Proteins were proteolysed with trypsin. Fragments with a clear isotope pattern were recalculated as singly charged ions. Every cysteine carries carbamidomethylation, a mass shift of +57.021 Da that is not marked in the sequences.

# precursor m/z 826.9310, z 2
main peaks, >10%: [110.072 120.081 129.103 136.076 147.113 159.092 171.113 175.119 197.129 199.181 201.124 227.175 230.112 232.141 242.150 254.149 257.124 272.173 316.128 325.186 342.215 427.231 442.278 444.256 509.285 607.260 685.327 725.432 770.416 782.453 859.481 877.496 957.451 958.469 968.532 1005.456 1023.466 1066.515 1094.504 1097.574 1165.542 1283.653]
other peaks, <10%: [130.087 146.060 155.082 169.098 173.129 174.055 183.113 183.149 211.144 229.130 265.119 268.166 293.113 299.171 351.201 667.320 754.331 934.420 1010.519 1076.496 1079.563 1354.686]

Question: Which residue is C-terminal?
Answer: The residue is arginine (R).

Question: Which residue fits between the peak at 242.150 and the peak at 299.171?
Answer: Peak-to-peak difference 57.021; matches glycine (G), residue mass 57.021.

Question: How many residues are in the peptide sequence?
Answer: 16 residues long.

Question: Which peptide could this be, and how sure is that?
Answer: {"LGAGAWEWGPALPTAR": "99%"}

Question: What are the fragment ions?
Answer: 155.082 = internal GP | 159.092 = imm W | 169.098 = internal PA | 171.113 = b2 | 175.119 = y1 | 183.149 = internal LP-CO | 211.144 = internal LP | 229.130 = y2-NH3 | 242.150 = b3 | 257.124 = internal GAGA | 299.171 = b4 | 316.128 = internal WE | 427.231 = y4-NH3 | 444.256 = y4 | 667.320 = b7-H2O | 685.327 = b7 | 725.432 = y7 | 782.453 = y8 | 968.532 = y9 | 1079.563 = y10-H2O | 1097.574 = y10 | 1283.653 = y11 | 1354.686 = y12

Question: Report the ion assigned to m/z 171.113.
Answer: m/z 171.113 is assigned as b2, that is, the first 2 residues (LG), charge 1+.

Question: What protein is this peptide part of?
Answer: Kelch-like protein diablo (LOC118277738, A0A9R0ER17, Spodoptera frugiperda), residues 553 to 568; the same sequence is also encoded elsewhere (other genes: 1).